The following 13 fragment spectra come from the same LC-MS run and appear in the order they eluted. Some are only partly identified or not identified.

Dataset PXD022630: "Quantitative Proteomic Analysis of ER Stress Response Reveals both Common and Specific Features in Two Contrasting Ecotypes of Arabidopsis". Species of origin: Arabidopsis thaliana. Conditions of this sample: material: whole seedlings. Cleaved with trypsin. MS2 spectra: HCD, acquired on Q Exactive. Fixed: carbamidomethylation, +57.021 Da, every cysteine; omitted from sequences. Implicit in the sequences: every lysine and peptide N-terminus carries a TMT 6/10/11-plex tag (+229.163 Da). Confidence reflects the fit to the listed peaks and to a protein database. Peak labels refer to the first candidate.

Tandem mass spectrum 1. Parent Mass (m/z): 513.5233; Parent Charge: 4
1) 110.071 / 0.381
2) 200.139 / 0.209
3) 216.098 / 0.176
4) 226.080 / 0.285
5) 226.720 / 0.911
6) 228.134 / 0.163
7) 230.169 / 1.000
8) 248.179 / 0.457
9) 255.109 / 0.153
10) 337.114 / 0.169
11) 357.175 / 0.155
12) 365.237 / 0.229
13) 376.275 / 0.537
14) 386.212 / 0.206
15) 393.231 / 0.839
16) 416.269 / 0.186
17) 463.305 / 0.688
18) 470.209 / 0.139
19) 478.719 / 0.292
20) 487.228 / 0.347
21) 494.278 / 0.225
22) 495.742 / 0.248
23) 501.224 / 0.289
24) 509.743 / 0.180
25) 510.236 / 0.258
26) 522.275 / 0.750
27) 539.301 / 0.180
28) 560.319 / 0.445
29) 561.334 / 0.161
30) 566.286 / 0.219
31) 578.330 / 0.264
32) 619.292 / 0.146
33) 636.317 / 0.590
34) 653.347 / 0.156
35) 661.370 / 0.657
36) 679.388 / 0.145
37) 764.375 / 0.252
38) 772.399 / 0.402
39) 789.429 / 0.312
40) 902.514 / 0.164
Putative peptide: not identified

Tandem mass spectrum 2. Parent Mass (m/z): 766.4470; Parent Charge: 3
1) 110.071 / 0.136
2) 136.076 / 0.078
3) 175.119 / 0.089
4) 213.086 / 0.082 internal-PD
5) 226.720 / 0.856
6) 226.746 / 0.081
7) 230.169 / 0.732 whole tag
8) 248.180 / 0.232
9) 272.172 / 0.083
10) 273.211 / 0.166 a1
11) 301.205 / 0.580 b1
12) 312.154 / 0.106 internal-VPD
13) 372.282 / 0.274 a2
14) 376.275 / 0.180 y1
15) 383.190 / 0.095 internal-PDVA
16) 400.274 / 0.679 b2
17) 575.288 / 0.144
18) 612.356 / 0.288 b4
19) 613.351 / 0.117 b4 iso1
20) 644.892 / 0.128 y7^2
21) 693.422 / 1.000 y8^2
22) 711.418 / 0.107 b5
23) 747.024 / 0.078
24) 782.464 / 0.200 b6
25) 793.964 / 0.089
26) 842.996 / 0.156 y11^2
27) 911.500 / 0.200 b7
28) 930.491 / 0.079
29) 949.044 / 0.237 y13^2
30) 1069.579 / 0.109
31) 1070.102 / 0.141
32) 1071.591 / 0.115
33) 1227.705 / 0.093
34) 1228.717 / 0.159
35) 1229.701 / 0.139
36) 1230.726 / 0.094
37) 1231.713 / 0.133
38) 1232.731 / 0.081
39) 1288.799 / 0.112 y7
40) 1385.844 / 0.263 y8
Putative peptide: AVPDVAEPPSKEELK with an M+1 precursor
Match probability: 99%
Next best: none found

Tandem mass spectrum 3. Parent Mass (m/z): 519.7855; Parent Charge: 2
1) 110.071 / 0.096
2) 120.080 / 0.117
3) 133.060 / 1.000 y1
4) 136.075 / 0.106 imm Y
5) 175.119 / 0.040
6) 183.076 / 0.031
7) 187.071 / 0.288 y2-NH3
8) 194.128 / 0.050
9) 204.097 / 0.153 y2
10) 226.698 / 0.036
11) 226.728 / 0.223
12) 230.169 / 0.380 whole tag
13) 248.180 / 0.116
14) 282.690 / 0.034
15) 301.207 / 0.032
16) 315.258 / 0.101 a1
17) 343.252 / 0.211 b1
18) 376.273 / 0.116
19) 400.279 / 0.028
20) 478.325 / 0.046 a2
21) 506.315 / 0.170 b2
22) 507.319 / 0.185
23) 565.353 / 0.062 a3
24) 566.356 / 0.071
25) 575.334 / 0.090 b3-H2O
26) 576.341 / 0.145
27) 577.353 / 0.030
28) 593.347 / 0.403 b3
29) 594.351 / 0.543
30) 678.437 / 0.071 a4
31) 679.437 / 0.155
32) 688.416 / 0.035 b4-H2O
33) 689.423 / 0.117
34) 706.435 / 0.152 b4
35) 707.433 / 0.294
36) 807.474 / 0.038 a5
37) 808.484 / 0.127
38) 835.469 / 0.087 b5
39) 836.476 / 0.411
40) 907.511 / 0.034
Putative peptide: LYSLEAN
Match probability: 99%
Next best: none found

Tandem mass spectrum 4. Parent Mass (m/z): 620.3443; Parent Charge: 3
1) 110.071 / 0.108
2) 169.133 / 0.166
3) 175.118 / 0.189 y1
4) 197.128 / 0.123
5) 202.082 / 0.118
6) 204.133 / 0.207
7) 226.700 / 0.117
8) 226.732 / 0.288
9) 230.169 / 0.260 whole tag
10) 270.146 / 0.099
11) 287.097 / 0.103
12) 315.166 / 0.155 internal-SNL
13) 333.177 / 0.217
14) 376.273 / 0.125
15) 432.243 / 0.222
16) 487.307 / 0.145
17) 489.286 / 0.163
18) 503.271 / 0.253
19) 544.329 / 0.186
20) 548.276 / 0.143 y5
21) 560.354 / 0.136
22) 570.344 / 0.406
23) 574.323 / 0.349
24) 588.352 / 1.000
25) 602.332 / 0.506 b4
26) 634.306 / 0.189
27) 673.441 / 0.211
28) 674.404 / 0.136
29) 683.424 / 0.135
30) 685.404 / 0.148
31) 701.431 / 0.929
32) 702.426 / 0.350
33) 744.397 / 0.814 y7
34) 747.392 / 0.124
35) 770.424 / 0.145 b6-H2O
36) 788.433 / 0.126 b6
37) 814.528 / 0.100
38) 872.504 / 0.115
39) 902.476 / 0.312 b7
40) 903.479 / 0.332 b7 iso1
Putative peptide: GESVVSNLVPVQSASR with an M+1 precursor
Match probability: 99%
Next best: none found

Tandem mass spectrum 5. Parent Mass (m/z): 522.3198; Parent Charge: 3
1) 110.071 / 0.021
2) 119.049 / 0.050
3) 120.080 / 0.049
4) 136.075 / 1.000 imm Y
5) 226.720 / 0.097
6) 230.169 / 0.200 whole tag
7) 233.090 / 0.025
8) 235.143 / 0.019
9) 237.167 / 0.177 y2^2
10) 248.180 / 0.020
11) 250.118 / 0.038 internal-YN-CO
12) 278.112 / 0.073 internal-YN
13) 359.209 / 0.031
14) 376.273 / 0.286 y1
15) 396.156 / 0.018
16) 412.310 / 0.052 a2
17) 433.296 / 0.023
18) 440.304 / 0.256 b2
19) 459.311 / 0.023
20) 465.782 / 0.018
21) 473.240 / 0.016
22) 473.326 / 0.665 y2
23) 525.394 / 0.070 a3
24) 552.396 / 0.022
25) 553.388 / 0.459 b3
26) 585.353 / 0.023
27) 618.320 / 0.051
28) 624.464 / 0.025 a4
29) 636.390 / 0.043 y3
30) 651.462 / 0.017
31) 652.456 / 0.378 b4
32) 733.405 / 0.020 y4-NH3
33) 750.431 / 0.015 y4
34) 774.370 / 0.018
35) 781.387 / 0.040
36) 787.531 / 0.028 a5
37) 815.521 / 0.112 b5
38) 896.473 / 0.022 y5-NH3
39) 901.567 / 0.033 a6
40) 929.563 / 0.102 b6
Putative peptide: PLIVYNYPK
Match probability: 65%
Next best: PIIVYNYPK (35%)

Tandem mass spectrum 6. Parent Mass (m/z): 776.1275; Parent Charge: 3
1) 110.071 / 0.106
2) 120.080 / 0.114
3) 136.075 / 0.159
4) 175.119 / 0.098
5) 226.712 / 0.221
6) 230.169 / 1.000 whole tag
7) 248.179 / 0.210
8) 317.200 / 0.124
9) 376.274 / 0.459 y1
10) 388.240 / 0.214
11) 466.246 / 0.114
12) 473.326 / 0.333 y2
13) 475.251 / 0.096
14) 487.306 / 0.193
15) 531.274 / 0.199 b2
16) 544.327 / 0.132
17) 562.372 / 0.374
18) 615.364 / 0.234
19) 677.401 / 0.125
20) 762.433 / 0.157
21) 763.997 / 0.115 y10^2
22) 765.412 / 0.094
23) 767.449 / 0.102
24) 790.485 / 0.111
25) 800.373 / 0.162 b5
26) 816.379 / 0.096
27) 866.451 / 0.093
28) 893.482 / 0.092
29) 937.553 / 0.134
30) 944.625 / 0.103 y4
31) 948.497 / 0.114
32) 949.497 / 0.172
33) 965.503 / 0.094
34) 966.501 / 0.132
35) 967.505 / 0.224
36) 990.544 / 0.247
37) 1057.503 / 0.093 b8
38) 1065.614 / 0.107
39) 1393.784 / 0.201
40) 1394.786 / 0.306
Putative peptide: WDGPN(+0.98)GTVLLVNKPK
Match probability: 90%
Next best: none found

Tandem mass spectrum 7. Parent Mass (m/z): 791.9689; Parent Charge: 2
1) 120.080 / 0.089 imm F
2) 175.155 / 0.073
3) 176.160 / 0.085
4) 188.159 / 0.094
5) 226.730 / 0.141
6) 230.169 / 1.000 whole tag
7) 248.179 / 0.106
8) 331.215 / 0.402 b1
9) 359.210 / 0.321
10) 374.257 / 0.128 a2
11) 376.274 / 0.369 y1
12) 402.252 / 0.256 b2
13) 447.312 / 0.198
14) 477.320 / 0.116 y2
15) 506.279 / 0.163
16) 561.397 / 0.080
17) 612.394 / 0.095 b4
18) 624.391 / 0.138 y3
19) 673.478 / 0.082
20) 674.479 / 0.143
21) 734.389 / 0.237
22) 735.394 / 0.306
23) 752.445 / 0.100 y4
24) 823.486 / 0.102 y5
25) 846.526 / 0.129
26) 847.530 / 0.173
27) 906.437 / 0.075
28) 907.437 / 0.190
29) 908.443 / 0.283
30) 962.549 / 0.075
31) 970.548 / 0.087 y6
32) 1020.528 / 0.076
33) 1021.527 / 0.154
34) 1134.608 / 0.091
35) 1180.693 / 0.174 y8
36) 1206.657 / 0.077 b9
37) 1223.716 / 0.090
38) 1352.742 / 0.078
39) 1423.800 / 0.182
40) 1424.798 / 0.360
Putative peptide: TAPIFAQFTK with an M+1 precursor
Match probability: 99%
Next best: none found

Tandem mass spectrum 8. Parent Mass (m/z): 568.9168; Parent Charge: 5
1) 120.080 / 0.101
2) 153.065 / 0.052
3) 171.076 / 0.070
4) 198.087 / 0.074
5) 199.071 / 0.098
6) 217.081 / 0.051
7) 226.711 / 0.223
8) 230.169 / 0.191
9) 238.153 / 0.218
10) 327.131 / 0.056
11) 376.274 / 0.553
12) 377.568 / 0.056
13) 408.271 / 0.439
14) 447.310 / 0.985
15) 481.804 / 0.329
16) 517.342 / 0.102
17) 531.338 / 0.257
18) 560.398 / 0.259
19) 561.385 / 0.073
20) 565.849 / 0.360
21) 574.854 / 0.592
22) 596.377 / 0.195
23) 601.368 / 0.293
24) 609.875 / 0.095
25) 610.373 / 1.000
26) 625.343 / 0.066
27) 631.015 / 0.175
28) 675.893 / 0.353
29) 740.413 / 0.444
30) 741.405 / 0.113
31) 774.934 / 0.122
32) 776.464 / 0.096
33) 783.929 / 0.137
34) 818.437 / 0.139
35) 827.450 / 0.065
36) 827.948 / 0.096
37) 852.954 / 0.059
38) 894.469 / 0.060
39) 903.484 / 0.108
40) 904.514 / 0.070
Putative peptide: none found

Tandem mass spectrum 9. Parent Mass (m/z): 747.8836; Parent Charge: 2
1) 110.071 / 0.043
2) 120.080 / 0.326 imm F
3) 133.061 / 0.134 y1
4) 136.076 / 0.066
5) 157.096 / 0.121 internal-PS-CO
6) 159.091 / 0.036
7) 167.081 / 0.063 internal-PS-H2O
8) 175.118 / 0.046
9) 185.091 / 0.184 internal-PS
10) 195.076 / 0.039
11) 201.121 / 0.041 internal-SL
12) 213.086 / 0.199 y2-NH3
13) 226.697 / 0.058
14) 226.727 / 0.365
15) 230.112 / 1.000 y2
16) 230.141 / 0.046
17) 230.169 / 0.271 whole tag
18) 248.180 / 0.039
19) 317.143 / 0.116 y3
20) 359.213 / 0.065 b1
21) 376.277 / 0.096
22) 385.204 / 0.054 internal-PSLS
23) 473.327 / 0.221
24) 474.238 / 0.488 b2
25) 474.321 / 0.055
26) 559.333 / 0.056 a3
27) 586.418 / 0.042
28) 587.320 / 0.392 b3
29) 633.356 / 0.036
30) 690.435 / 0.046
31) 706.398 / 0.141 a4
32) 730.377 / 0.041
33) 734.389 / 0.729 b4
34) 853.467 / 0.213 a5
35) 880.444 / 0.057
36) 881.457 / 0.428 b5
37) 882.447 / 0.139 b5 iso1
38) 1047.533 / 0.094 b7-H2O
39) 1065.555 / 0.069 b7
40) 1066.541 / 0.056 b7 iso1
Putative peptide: EDIFFPSLSPN
Match probability: 99%
Next best: none found

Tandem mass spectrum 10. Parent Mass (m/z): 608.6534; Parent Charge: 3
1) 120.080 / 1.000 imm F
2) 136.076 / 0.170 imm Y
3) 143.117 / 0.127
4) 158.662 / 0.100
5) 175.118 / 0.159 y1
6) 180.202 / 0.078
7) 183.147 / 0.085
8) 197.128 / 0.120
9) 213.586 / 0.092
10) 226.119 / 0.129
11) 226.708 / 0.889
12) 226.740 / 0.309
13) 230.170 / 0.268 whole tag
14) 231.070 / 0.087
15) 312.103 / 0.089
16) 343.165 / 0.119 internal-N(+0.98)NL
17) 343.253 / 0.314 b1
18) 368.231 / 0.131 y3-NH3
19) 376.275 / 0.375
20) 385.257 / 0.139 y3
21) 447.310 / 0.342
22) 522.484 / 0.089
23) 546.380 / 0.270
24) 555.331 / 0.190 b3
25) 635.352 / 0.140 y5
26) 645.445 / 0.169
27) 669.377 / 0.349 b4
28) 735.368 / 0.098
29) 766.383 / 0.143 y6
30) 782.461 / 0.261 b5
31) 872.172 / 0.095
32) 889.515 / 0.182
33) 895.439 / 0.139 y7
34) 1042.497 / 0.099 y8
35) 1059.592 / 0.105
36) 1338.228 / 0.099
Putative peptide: LPN(+0.98)NLFEMSYPLR
Match probability: 95%
Next best: none found

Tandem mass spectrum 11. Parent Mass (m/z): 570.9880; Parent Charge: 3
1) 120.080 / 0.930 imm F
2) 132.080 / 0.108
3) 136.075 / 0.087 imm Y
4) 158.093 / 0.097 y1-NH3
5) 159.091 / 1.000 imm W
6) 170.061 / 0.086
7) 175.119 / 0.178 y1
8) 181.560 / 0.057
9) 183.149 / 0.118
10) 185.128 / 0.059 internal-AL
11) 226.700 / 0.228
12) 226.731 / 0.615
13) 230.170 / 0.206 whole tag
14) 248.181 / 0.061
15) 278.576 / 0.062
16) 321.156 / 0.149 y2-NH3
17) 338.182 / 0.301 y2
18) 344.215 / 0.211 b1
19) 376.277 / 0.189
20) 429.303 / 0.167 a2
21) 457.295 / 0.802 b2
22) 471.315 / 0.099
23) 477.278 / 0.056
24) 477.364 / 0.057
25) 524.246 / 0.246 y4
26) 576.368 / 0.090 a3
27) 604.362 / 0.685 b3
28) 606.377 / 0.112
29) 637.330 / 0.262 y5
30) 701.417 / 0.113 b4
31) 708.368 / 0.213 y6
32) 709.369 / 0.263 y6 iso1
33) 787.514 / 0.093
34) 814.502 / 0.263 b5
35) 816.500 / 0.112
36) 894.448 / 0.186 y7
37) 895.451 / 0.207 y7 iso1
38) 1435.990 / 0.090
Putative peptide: NIFPIWALGEYR with an M+3 precursor
Match probability: 99%
Next best: none found

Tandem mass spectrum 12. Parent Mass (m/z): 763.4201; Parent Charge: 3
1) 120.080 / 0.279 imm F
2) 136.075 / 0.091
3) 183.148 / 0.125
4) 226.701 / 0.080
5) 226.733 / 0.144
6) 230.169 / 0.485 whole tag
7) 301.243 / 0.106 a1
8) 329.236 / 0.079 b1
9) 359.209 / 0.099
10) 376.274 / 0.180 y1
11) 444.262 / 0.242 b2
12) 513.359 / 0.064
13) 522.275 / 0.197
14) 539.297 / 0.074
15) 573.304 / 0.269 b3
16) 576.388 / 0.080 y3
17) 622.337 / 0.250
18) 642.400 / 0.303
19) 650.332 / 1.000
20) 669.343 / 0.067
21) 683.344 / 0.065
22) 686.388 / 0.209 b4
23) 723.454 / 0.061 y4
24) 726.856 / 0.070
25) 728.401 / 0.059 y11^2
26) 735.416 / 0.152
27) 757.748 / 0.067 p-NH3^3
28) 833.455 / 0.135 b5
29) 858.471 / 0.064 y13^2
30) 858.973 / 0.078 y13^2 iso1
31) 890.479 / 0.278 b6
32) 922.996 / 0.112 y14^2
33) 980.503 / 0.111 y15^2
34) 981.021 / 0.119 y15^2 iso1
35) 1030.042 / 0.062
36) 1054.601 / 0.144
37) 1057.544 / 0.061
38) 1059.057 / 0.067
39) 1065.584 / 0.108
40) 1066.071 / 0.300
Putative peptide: VDEIFGPINESLFSIK with a sodium ion in place of a proton (+21.982 Da) (unlocalised)
Match probability: 90%
Next best: none found

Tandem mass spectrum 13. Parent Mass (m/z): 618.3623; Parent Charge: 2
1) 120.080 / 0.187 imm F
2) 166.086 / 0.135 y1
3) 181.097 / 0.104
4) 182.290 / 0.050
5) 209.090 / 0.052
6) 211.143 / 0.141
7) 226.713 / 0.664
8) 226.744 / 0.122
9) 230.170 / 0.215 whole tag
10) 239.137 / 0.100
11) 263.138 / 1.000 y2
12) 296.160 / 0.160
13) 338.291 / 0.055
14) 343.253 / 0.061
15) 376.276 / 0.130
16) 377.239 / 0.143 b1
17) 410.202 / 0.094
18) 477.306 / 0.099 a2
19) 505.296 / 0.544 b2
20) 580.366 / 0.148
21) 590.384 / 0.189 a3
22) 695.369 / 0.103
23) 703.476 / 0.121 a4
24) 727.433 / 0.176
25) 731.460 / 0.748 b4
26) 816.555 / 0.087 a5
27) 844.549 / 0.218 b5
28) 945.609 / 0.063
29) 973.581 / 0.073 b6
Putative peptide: FQILLEPF
Match probability: 99%
Next best: none found